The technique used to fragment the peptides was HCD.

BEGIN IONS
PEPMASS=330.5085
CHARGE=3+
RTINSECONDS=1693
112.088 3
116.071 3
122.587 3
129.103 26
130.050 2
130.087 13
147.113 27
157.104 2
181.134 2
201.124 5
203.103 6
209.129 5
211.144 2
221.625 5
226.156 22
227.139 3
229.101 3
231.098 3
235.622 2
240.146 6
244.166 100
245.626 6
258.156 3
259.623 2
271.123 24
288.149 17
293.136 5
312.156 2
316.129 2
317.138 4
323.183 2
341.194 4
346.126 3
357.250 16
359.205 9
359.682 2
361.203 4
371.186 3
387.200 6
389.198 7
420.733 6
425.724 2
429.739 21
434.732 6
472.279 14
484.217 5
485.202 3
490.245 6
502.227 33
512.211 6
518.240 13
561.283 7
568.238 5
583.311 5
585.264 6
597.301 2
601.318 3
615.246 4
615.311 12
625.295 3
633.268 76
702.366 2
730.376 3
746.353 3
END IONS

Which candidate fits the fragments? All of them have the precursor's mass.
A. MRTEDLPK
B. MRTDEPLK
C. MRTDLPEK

A.

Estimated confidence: 99%
Matched peaks: 112.09 (R-NH3 immonium), 122.59 (y2++), 129.10 (y1-H2O+), 130.09 (y1-NH3+), 147.11 (y1+), 203.10 (internal TE-CO), 211.14 (internal LP), 226.16 (y2-H2O+), 227.14 (y2-NH3+), 231.10 (internal TE), 240.15 (internal RT-H2O), 244.17 (y2+), 258.16 (internal RT), 259.62 (b4++), 271.12 (b2-NH3+), 288.15 (b2+), 317.14 (b5++), 346.13 (internal TED), 357.25 (y3+), 361.20 (a3+), 371.19 (b3-H2O+), 387.20 (internal RTE), 389.20 (b3+), 420.73 (y7-H2O++), 429.74 (y7++), 472.28 (y4+), 490.25 (a4+), 502.23 (internal RTED), 518.24 (b4+), 583.31 (y5-H2O+), 601.32 (y5+), 633.27 (b5+), 702.37 (y6+), 746.35 (b6+)